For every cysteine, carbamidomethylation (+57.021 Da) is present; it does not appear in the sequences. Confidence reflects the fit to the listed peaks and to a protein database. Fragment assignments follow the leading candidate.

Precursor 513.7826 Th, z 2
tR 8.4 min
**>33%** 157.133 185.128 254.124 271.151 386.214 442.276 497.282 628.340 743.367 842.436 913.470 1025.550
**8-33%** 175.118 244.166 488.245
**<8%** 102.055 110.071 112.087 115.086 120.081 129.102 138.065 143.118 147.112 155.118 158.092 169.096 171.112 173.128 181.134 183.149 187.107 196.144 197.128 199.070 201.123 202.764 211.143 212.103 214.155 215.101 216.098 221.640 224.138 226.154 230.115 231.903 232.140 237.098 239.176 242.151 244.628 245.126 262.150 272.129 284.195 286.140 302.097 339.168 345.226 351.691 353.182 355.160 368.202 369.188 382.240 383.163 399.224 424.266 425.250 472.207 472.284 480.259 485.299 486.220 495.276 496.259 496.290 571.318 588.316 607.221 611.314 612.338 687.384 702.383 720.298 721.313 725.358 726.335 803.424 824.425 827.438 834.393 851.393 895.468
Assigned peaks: 175.118: y1 +R, 628.340: y5, 743.367: y6 +D, 913.470: y8 +GI, 171.112: b2 +LG, 284.195: b3 +I, 399.224: b4 +D, 158.092: y1-NH3, 611.314: y5-NH3, 725.358: y6-H2O, 726.335: y6-NH3, 895.468: y8-H2O, 143.118: a2, 286.140: internal-GID, 102.055: imm(E), 112.087: imm(R-NH3)
Sequence: LGIDPINER (95%)
Matched intensity: 27%; Measured neutral mass: 1025.551 Da

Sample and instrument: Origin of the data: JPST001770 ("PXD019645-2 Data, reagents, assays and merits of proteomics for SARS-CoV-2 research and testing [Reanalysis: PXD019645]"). Digestion enzyme: trypsin. Acquisition was done on Orbitrap Fusion Lumos.